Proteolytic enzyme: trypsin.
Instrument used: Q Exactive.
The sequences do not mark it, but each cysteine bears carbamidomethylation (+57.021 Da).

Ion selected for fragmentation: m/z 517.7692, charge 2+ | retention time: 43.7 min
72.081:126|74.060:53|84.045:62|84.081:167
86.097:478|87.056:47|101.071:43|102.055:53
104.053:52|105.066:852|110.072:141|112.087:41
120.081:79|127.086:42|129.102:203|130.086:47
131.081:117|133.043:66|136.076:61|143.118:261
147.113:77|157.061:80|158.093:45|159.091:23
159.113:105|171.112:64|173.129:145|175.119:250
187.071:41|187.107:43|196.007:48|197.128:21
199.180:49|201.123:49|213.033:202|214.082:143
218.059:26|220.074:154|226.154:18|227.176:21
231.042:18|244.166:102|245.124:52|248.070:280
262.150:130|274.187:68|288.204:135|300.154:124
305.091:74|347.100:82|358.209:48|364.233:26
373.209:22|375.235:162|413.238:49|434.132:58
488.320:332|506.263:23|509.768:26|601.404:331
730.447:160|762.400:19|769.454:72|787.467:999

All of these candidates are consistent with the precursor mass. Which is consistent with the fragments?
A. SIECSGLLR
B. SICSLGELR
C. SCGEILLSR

The answer is SCGEILLSR, option C.

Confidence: 99%
Peak assignments:
ion	m/z
y(7)	787.467
imm. L/I	86.097
y(4)	488.320
y(5)	601.404
b(2)	248.070
y(1)	175.119
y(3)	375.235
y(6)	730.447
a(2)	220.074
internal LS-28	173.129
y(2)	262.150
internal GEI	300.154
internal CGE	347.100
b(3)	305.091
y(7)-18	769.454
imm. C(cam)	133.043
imm. E-18	84.045
b(4)	434.132
imm. E	102.055
y(2)-17	245.124
internal GEIL	413.238
internal IL-28	199.180
internal LS	201.123
y(3)-17	358.209
y(1)-17	158.093
imm. R-17	112.087
internal GE	187.071
internal CG	218.059
internal IL	227.176